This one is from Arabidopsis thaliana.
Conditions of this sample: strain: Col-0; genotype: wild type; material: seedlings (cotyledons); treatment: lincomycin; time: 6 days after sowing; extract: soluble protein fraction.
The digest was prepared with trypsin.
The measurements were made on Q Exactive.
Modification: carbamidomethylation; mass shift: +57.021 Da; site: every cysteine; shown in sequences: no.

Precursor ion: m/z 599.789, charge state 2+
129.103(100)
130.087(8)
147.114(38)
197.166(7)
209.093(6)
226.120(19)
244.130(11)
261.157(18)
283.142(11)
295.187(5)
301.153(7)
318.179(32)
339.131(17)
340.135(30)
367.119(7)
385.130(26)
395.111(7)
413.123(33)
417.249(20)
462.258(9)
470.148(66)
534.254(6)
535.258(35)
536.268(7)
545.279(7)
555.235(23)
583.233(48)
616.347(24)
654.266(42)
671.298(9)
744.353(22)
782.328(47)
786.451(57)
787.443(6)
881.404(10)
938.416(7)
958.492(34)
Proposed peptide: (fo)-CSHGIAQVGNK
Estimated confidence: 0.80
Next best: CS(fo)HGIAQVGNK 0.10
Positional isomers that this scan does not fully resolve.
Neutral mass: 1197.563 Da
Annotation for the leading candidate: y1-H2O (129.103), y1-NH3 (130.087), y1 (147.114), y2-NH3 (244.130), y2 (261.157), y3-NH3 (301.153), y3 (318.179), a3 (385.130), b3-H2O (395.111), b3 (413.123), y4 (417.249), y9++ (462.258), b4 (470.148), a5 (555.235), b5 (583.233), y6 (616.347), b6 (654.266), b7 (782.328), y8 (786.451), b8 (881.404), b9 (938.416)